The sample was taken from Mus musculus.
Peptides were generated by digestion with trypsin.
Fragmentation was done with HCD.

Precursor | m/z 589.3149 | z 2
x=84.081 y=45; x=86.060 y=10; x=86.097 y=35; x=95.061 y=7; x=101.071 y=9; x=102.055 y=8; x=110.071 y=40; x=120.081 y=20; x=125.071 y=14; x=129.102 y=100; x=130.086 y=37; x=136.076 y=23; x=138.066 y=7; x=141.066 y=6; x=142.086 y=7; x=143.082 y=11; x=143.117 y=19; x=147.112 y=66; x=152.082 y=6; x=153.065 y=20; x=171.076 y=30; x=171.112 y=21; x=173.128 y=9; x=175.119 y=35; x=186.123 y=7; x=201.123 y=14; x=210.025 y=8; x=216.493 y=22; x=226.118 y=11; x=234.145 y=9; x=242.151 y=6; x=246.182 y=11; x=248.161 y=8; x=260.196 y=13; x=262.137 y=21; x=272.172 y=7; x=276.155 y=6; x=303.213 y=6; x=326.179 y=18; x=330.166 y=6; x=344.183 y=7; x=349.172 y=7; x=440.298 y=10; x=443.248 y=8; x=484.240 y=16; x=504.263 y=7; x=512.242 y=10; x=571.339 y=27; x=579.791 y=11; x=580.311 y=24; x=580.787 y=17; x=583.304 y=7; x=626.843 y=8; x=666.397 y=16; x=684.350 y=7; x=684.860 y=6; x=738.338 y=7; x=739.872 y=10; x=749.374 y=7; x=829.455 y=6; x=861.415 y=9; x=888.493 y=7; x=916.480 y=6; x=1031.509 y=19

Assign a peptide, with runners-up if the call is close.
#1 AVLRPEYSDK, firm

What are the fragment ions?
y1 (147.112) | y2 (262.137) | y3 (349.172) | y4 (512.242) | y6 (738.338) | y8 2+ (504.263) | b2 (171.112) | b4 (440.298) | b6 (666.397) | b7 (829.455) | b8 (916.480) | b9 (1031.509) | y1-H2O (129.102) | y1-NH3 (130.086) | a2 (143.117) | a8 (888.493) | precursor-H2O 2+ (580.311) | imm K-NH3 (84.081) | imm L/I (86.097) | imm E (102.055) | imm Y (136.076)

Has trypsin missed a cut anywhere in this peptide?
No missed sites.

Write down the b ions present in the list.
b2, b4, b6, b7, b8 and b9.

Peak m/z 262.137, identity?
m/z 262.137 is labelled y2, which refers to the last 2 residues (DK), charge 1+.

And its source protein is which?
DNA polymerase alpha catalytic subunit (Pola1, P33609), residues 1381 to 1390.